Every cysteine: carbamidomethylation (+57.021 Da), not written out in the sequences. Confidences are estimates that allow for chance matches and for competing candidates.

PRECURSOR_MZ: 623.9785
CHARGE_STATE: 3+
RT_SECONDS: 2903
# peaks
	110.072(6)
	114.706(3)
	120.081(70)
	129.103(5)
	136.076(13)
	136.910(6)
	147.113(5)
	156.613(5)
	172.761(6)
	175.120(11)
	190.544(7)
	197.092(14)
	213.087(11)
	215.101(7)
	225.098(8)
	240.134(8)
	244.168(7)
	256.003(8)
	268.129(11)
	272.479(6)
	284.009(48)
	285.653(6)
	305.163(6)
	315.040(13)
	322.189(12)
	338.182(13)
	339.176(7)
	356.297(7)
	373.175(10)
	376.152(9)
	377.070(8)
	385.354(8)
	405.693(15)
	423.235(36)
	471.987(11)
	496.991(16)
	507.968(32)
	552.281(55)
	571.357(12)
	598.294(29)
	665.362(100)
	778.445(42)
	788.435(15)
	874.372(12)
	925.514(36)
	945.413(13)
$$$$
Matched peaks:
* 175.120 = y1
* 322.189 = y2
* 423.235 = y3
* 552.281 = y4
* 665.362 = y5
* 778.445 = y6
* 925.514 = y7
* 225.098 = b2
* 338.182 = b3
* 598.294 = b5
* 874.372 = b7
* 945.413 = b8
* 305.163 = y2-NH3
* 268.129 = y4-NH3^2+
* 110.072 = immonium H
* 120.081 = immonium F
* 136.076 = immonium Y
Possible identities: {"SHLPYM[Oxidation]EAFILETFR": "confident, 99%"}
Mods: oxidation on M6 | Elemental formula: C87H128N20O24S | Calculated mass: 1868.9131 Da | Precursor error: +0.3 ppm | Matched intensity: 60% | Backbone bonds with an ion: 11 of 14 | Source protein: Cytochrome P450 1A1 (CYP1A1, P04798)

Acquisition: The analysed material came from Homo sapiens. Digestion of the proteins employed trypsin. Precursors were fragmented using HCD.